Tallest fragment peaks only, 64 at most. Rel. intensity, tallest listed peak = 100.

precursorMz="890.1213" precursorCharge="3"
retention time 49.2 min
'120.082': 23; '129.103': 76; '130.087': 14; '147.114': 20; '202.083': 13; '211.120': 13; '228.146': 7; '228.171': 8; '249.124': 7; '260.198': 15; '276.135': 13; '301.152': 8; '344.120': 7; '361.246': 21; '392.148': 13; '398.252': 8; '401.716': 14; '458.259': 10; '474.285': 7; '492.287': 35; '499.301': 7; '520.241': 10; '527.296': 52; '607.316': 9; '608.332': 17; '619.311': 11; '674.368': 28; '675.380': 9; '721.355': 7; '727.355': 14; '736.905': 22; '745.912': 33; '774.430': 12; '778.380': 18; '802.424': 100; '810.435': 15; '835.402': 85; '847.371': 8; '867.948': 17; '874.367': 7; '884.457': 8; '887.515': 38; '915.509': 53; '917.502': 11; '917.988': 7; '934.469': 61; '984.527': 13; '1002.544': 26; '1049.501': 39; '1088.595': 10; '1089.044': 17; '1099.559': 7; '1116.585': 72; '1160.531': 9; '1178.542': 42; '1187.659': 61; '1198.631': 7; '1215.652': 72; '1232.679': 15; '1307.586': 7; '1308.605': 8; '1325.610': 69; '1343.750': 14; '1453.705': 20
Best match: ARGLEFQISNVKFEDVGGNDMTLK
Confidence in the match: 99%
Modified residues: none | Theoretical neutral mass: 2667.3327 Da | Mass error: +3.5 ppm | Explained intensity: 93% | Source protein: Nuclear valosin-containing protein-like (NVL, O15381) | Species: Homo sapiens | Stretches of unproven order: A1-R2, G3-L4
Fragment ions: y1 +K = 147.114 | y2 +L = 260.198 | y3 +T = 361.246 | y4 +M = 492.287 | y5 +D = 607.316 | y6 +N = 721.355 | y7 +G = 778.380 | y8 +G = 835.402 | y9 +V = 934.469 | y10 +D = 1049.501 | y11 +E = 1178.542 | y12 +F = 1325.610 | y13 +K = 1453.705 | y13++ = 727.355 | b2 +AR = 228.146 | b4 +GL = 398.252 | b5 +E = 527.296 | b6 +F = 674.368 | b7 +Q = 802.424 | b7++ = 401.716 | b8 +I = 915.509 | b8++ = 458.259 | b9 +S = 1002.544 | b10 +N = 1116.585 | b11 +V = 1215.652 | b11++ = 608.332 | b12 +K = 1343.750 | b13++ +F = 745.912 | b14++ +E = 810.435 | b15++ +D = 867.948 | b20++ = 1089.044 | y1-H2O = 129.103 | y1-NH3 = 130.087 | y11-H2O = 1160.531 | b2-NH3 = 211.120 | b9-H2O = 984.527 | b10-NH3 = 1099.559 | b11-NH3 = 1198.631 | b13-H2O++ = 736.905 | a5 = 499.301 | a7 = 774.430 | a8 = 887.515 | a10 = 1088.595 | a11 = 1187.659 | SN internal = 202.083 | VK internal = 228.171 | FQ internal = 276.135 | SNV internal = 301.152 | GGND internal = 344.120 | FED internal = 392.148 | KFED internal = 520.241 | imm(F) = 120.082

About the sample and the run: Sample source (organism): Homo sapiens. The sample was digested using trypsin. Precursor fragmentation: HCD.